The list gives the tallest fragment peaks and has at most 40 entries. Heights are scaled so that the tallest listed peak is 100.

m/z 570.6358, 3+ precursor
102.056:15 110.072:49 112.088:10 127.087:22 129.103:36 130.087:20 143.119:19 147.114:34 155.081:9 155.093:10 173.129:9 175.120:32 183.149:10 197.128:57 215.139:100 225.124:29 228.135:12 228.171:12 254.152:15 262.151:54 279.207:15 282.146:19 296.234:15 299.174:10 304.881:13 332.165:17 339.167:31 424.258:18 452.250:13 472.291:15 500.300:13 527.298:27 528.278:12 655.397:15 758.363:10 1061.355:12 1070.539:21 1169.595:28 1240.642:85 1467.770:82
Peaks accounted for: 175.12 is y1, 262.15 is y2, 1070.54 is y9, 1169.60 is y10, 1240.64 is y11, 1467.77 is y14, 225.12 is b2-H2O, 282.15 is b3-H2O, 339.17 is b4-H2O, 452.25 is b5-H2O, 102.06 is a1, 215.14 is a2, 228.14 is int(LGG), 299.17 is int(GGLA), 110.07 is immonium H, 112.09 is immonium R-NH3
Interpretation: ELGGLAVVGTERHESR (good, 90%)
Modified residues: none
Elemental formula: C71H120N24O25
Calculated monoisotopic mass: 1708.8856 Da
Bonds covered: 6 of 15
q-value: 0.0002
Protein match: Protein translocase subunit SecA (secA, P28366)
Protein positions: 501-516
Precursor neutral mass: 1708.886 Da

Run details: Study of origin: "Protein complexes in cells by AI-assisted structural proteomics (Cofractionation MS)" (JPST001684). Sampled organism(s): Bacillus subtilis subsp. subtilis str. 168. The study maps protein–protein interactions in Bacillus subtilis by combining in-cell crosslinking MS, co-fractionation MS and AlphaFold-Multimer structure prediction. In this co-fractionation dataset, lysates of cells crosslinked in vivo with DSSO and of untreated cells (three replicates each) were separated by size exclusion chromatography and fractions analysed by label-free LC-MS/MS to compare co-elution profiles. The sample: strain: 168. Digestion was done with trypsin. Instrument: Q Exactive.